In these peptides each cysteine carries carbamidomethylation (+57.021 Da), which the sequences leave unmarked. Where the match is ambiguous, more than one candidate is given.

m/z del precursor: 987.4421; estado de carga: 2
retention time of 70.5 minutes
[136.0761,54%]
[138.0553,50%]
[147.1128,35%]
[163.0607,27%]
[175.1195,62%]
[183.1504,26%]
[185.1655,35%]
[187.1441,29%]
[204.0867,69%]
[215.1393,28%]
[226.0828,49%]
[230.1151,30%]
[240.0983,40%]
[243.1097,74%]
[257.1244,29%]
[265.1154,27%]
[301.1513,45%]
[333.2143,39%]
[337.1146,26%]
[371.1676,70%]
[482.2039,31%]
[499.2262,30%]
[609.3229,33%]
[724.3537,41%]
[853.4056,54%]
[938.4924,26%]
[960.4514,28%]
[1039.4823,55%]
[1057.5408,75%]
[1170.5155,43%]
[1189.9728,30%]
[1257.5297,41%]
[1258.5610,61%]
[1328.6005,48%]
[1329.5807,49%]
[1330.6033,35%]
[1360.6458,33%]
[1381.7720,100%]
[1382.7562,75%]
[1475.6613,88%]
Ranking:
1) NQQQFASMWEDFESVK (high, 99%)
Formula: C87H124N22O29S
Theoretical neutral mass: 1972.8625 Da
Error: +3.6 ppm
Intensity explained: 42%
Bonds covered: 12 of 15
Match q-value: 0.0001
Measured neutral mass: 1972.870 Da
Residues the ladder does not order: N1-Q2, F12-E13, S14-V15
Peak annotations:
y1 147.1128
y3 333.2143
y5 609.3229
y6 724.3537
y7 853.4056
y8 1039.4823
y9 1170.5155
y10 1257.5297
y11 1328.6005
y12 1475.6613
b2 243.1097
b3 371.1676
b4 499.2262
b2-NH3 226.0828
b4-NH3 482.2039
QQ internal 257.1244

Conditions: Proteins were digested with trypsin. For these spectra the fragmentation method was HCD.